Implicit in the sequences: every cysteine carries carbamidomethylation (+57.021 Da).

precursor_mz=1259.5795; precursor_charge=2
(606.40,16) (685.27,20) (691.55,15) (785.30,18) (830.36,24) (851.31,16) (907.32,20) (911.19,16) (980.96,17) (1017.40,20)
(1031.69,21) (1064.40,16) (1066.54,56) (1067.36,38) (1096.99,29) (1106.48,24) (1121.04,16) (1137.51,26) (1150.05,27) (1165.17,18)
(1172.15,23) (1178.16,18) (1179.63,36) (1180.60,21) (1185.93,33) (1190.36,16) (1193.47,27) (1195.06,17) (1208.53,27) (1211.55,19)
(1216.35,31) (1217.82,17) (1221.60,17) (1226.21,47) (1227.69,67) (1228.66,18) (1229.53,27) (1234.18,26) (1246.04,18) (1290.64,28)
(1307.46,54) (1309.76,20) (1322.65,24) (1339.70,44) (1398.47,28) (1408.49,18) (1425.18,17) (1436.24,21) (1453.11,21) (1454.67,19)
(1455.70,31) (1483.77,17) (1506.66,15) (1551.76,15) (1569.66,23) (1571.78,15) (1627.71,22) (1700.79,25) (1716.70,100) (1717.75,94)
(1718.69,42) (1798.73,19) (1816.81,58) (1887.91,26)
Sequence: LQENM[Oxidation]AVFDFQLSEEDM[Oxidation]QAIK (0.90)
PTMs: oxidation on M5 and oxidation on M17
Molecular formula: C108H168N26O39S2
Calculated monoisotopic mass: 2517.1403 Da
Precursor error: +1.6 ppm
Explained intensity: 33%
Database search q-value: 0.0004
Observed mass: 2517.144 Da
Residues the ladder does not order: L1-V7, S13-D16, M17-K21
Fragment assignments:
y5: 606.40
y9: 1066.54
y10: 1179.63
y12: 1454.67
y13: 1569.66
y14: 1716.70
b9: 1064.40
b10: 1211.55
b11: 1339.70
y11-NH3: 1290.64
y13-H2O: 1551.76
b6-H2O: 685.27
b11-NH3: 1322.65
b7-NH3 or y13++: 785.30
y9 iso1: 1067.36
y10 iso1: 1180.60
y14 iso1: 1717.75

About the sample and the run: Sampled organism(s): Ceratopteris richardii. Conditions of this sample: run type: fraction series; material: frond extract; extract: native extract, size exclusion chromatography. Protease for the digest: trypsin. MS used: Orbitrap Fusion. MS2 resolution: low (0.5 m/z tolerance).